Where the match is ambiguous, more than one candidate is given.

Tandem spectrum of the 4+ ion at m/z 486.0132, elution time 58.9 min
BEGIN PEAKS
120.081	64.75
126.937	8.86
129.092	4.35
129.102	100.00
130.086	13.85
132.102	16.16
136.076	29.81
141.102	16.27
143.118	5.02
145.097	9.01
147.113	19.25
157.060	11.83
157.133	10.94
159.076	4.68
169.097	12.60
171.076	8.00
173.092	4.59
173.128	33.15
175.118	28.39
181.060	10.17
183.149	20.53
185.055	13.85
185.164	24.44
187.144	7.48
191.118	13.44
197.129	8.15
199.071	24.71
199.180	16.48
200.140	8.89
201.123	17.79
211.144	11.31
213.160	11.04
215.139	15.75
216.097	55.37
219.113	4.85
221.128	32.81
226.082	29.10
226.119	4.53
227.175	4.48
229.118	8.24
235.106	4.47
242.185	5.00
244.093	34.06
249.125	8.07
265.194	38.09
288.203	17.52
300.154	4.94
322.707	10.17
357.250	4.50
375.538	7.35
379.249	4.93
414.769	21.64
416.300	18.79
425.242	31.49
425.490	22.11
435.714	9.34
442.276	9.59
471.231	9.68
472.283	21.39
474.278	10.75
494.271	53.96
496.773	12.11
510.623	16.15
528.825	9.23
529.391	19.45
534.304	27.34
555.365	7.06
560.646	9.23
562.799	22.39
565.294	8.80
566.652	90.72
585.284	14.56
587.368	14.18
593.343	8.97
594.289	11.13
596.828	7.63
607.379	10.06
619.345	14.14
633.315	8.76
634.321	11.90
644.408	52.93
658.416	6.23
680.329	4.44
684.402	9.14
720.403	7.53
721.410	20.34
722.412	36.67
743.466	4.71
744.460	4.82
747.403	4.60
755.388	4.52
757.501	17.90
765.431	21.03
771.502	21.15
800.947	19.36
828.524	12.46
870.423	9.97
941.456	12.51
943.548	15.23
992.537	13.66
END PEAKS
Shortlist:
1. NEPASKEELDALDLKLR (99%)
Formula: C83H141N23O30
Share of listed intensity explained: 37%
Cleavages seen: 13 of 16
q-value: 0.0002
From protein: Reticulocyte-binding protein 2-like a (AWC38_SpisGene16895, A0A2B4RPI5)
Protein positions: 180-196
Species: Stylophora pistillata
Precursor neutral mass: 1940.024 Da
Fragment assignments:
- 175.118: y1
- 288.203: y2
- 416.300: y3
- 265.194: y4²⁺
- 644.408: y5
- 322.707: y5²⁺
- 757.501: y6
- 379.249: y6²⁺
- 828.524: y7
- 414.769: y7²⁺
- 943.548: y8
- 472.283: y8²⁺
- 528.825: y9²⁺
- 593.343: y10²⁺
- 765.431: y13²⁺
- 510.623: y13³⁺
- 800.947: y14²⁺
- 534.304: y14³⁺
- 566.652: y15³⁺
- 425.242: y15⁴⁺
- 244.093: b2
- 200.140: y3-NH3²⁺
- 226.082: b2-H2O
- 216.097: a2
- 300.154: LDA internal
- 425.490: y15⁴⁺ M+1

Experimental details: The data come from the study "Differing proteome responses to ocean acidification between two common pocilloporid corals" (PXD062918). Organism of origin: Stylophora pistillata. Tissue lysed in 5% SDS buffer with grinding and sonication, reduced (DTT), alkylated (IAA), ethanol-precipitated, digested with trypsin, C18 SPE desalted; label-free LC-MS/MS on Q Exactive HF (P. damicornis) and Orbitrap Fusion Lumos. Conditions of this sample: material: whole body tissue; treatment: seawater pCO2 ~940 ppm; time: 62 days; medium: seawater at 28 C; method: Q Exactive HF, label-free. The proteins underwent trypsin digestion. Fragmentation: HCD.